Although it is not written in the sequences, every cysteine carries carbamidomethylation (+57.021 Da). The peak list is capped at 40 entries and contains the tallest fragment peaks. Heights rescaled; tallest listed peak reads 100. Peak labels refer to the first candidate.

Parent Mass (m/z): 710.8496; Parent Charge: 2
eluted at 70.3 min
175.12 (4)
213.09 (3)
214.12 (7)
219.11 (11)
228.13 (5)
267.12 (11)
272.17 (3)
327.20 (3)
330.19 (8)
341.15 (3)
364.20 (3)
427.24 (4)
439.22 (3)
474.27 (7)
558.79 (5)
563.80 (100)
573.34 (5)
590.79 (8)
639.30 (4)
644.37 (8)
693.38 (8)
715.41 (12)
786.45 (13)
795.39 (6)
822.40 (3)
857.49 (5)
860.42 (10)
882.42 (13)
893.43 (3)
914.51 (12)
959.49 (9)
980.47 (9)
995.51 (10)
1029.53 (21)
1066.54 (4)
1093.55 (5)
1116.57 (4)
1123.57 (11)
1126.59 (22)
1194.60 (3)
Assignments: 175.12 is y1, 228.13 is b3, 1029.53 is b10
Potential peptides: {"AVGPYAWAGRCGR": "strong, 90%"}
Modified residues: only the fixed ones | Theoretical neutral mass: 1419.6830 Da | Precursor error: +1.2 ppm | Share of listed intensity explained: 8% | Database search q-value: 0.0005 | Protein match: Putative uncharacterized protein Rv2628 (Rv2628, P9WL65) | Position in protein: 13-25 | Observed mass: 1419.685 Da
Probable co-eluting peptide: VGAAGALSGVAEYEK (2+), giving 439.22 is y3, 639.30 is y5, 795.39 is y7, 882.42 is y8, 995.51 is y9, 1066.54 is y10, 1123.57 is y11, 1194.60 is y12

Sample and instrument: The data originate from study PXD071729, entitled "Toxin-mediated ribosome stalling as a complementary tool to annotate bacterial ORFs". The specimen is from Mycobacterium tuberculosis H37Rv. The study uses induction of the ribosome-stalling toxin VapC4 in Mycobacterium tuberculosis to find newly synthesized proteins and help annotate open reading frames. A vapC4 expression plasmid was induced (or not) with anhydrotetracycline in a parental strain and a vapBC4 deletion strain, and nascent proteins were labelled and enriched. enzyme=trypsin. Analysis was carried out on Orbitrap Eclipse.